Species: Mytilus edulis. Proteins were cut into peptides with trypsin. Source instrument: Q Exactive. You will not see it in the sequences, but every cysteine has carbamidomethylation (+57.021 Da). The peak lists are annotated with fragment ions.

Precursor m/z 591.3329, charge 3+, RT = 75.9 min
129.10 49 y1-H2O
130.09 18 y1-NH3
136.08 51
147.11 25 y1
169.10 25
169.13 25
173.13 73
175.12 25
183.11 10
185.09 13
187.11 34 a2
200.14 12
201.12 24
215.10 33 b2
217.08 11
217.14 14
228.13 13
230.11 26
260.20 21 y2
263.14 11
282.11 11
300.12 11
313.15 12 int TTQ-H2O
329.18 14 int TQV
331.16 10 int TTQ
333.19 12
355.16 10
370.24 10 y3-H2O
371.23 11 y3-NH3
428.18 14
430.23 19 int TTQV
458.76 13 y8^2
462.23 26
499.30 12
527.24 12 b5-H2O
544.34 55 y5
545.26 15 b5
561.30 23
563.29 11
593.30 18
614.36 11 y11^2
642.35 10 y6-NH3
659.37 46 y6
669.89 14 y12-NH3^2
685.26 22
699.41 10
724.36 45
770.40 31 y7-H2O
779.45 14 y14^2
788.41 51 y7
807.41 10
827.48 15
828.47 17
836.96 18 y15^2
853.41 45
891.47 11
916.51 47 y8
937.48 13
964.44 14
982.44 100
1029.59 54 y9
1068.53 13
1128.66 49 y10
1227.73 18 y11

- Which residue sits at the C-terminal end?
  K, that is, lysine.

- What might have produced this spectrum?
  VDTTQVVLKEN[Deamidated]GVQLK [confident]

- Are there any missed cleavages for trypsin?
  n = 1; after K9.

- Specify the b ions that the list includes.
  b2 and b5.

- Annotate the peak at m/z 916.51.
  m/z: 916.51 | Ion: y8 | Description: the last 8 residues (KENGVQLK), charge 1+

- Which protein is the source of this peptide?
  SEPT7 (MEDL_45425, A0A8S3TVI5), residues 284 to 299.